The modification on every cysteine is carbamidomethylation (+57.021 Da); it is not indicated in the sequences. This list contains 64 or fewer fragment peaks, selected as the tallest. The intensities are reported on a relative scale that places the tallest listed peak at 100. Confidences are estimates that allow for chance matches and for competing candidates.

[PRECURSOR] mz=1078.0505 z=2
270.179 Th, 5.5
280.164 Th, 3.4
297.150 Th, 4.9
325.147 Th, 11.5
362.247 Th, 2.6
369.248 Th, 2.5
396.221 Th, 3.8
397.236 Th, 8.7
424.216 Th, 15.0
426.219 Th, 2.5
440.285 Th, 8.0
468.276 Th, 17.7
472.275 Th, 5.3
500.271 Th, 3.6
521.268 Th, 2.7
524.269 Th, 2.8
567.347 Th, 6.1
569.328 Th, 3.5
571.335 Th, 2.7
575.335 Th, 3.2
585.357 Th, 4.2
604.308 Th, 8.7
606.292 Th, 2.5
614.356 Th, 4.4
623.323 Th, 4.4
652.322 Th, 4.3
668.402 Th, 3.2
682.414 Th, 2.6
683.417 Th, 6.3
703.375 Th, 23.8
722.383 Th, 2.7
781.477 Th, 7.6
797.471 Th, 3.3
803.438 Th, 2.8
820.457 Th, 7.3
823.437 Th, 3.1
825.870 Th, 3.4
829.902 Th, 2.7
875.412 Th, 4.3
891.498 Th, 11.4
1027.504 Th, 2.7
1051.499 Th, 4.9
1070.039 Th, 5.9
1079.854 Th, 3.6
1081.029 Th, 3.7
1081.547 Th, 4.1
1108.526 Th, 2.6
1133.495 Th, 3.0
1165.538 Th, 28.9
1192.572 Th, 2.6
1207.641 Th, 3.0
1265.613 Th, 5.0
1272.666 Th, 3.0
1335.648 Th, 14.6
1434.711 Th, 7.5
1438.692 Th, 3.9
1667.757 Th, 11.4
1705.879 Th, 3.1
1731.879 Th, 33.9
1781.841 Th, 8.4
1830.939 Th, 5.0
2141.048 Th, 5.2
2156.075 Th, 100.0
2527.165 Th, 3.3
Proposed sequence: [Gln->pyro-Glu]-QNVVPTVVAVGGDVDM[Oxidation]DVLTK
Match confidence: very high
PTMs: cyclisation to pyroglutamate on the N-terminus and oxidation on M16 | Calculated monoisotopic mass: 2154.0878 Da | Backbone bonds with an ion: 11 of 20 | From protein: Collagen alpha-2(VI) chain (Col6a2, Q02788) | Measured neutral mass: 2154.086 Da | Residues the ladder does not order: Q1-V3, T6-V7, D13-D15, D17-K21
Explained peaks:
mz,ion
270.179,internal VVA
297.150,a3
325.147,b3
369.248,internal VVAV
396.221,a4
424.216,b4
521.268,b5
567.347,internal PTVVAV
575.335,y5
604.308,b6-H2O
703.375,b7-H2O
722.383,y6
803.438,b8-NH3
820.457,b8
891.498,b9
1051.499,y9
1108.526,y10
1165.538,y11
1335.648,y13
1434.711,y14
1731.879,y17
1830.939,y18

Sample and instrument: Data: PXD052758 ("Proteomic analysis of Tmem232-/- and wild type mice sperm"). The sample comes from Mus musculus. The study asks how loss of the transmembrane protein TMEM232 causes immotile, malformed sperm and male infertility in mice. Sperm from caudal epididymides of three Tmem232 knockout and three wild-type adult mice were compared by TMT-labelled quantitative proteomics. Sample details: material: sperm from caudal epididymis; time: 8 weeks old; multiplexed genotypes: Tmem232 knockout and wild type. Proteolysis: trypsin. Instrument: timsTOF Pro. Multiply charged fragments may be listed at their singly charged m/z, since the data were charge-deconvoluted.